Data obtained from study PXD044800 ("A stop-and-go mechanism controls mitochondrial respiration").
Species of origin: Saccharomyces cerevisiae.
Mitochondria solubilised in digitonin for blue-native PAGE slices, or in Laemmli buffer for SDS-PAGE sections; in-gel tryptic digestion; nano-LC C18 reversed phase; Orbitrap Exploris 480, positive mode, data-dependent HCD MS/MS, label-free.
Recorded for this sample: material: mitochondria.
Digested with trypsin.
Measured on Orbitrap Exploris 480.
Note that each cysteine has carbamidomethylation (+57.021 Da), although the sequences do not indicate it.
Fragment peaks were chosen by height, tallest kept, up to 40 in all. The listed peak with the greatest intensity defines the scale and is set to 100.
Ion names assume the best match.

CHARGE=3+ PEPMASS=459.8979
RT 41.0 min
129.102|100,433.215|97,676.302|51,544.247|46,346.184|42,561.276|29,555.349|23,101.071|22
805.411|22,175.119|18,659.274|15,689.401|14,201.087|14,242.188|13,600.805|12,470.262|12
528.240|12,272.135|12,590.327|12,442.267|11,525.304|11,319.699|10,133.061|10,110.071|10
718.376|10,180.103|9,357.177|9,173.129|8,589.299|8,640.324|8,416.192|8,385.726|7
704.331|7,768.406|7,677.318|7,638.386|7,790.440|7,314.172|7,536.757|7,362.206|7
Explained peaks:
* 175.119 = y1
* 346.184 = y3
* 433.215 = y4
* 561.276 = y5
* 676.302 = y6
* 242.188 = b2
* 442.267 = b4
* 555.349 = b5
* 272.135 = y2-NH3
* 416.192 = y4-NH3
* 544.247 = y5-NH3
* 659.274 = y6-NH3
* 638.386 = b6-CH4SO
* 536.757 = b10-NH3++
* 201.087 = AE internal
* 314.172 = AEL internal
* 101.071 = imm. Q
Leading candidate: LKAELM(+15.99)DQSGNR
Conf.: 0.98
Modifications: oxidation on M6
Monoisotopic mass: 1376.6718 Da
Mass error: +0.0 ppm
Cleavages seen: 8 of 11
Neutral mass: 1376.672 Da
Residues the ladder does not order: L1-K2, A3-E4, G10-N11